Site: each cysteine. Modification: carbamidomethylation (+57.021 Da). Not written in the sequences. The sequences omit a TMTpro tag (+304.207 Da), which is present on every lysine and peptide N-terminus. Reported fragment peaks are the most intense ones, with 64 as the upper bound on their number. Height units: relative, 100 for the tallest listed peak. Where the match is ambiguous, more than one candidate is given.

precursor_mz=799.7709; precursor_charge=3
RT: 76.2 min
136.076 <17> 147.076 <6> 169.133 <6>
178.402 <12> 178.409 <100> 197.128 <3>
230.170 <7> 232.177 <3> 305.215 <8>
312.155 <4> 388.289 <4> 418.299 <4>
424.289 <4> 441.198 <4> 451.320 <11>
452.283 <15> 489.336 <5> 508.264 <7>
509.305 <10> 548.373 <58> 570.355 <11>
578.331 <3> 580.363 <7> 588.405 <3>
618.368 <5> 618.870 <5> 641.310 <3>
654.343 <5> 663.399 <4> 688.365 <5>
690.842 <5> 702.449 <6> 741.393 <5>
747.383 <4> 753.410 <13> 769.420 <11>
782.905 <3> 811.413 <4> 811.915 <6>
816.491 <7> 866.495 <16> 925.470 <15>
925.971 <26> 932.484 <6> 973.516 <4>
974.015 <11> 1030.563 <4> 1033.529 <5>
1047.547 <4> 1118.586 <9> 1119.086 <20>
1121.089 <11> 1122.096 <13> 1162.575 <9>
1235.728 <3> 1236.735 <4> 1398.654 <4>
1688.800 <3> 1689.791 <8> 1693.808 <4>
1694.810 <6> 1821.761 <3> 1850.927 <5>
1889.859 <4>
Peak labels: none made
Sequences that fit: no reliable match
Measured neutral mass: 2396.291 Da

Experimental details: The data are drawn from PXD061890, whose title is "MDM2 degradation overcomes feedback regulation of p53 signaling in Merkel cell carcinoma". Sample origin: Homo sapiens. Peptides were produced with trypsin as the protease. Instrument: Orbitrap Fusion Lumos (fragmentation by HCD).